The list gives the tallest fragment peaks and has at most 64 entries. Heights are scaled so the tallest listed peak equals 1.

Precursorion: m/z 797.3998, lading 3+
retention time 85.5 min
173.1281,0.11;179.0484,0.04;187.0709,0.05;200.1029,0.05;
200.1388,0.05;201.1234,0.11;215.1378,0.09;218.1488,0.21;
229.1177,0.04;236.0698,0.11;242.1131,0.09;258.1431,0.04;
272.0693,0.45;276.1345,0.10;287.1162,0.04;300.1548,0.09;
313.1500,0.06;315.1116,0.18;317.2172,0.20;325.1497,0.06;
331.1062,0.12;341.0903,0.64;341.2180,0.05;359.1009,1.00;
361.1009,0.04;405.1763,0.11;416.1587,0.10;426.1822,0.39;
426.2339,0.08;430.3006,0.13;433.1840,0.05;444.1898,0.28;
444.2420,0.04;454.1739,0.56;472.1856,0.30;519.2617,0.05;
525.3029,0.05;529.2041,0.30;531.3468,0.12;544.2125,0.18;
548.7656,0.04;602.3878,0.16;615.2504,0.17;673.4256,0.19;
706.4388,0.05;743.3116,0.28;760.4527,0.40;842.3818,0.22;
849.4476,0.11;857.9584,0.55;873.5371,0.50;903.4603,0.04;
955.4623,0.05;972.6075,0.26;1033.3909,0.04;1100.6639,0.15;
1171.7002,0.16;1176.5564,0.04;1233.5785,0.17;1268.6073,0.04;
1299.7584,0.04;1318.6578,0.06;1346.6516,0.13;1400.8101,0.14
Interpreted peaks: {"218.1488": "y2 +AK", "317.2172": "y3 +V", "430.3006": "y4 +I", "531.3468": "y5 +T", "602.3878": "y6 +A", "673.4256": "y7 +A", "760.4527": "y8 +S", "873.5371": "y9 +L", "972.6075": "y10 +V", "1100.6639": "y11 +Q", "1171.7002": "y12 +A", "1299.7584": "y13 +Q", "1400.8101": "y14 +T", "857.9584": "y17 2+ +PGC(+57.02)", "200.1388": "y2-H2O", "201.1234": "y2-NH3", "849.4476": "y17-NH3 2+", "272.0693": "b2-NH3", "359.1009": "b3-NH3", "472.1856": "b4-NH3", "529.2041": "b5-NH3", "187.0709": "internal GE", "200.1029": "internal QA", "215.1378": "internal TI", "258.1431": "internal SLG", "300.1548": "internal LGE", "315.1116": "internal PGC(+57.02)", "341.2180": "internal QVL", "416.1587": "internal PGC(+57.02)T", "544.2125": "internal PGC(+57.02)TQ", "615.2504": "internal PGC(+57.02)TQA"}
Leading candidate: C(+57.02)QSLGEPGC(+57.02)TQAQVLSAATIVAK selected as M+1, 0.90
PTMs: carbamidomethylation on C1 and carbamidomethylation on C9
Chemical formula: C99H169N29O35S2
Calculated mass: 2388.1777 Da
Protein: Talin-1 (TLN1, Q9Y490)
Location: 1478-1500
Taxon: Homo sapiens
Measured neutral mass: 2389.178 Da (M+1 peak)
Residues whose order the peaks leave open: C1-E6, P7-C9, A22-K23

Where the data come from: Sample origin: Homo sapiens. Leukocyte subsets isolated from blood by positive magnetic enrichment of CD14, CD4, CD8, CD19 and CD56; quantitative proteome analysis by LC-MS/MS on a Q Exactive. The sample: clinical group: rheumatoid arthritis; material: CD14+ monocytes; treatment: tocilizumab; time: 4 months; method: LC-MS/MS Q Exactive. Fragmented using HCD.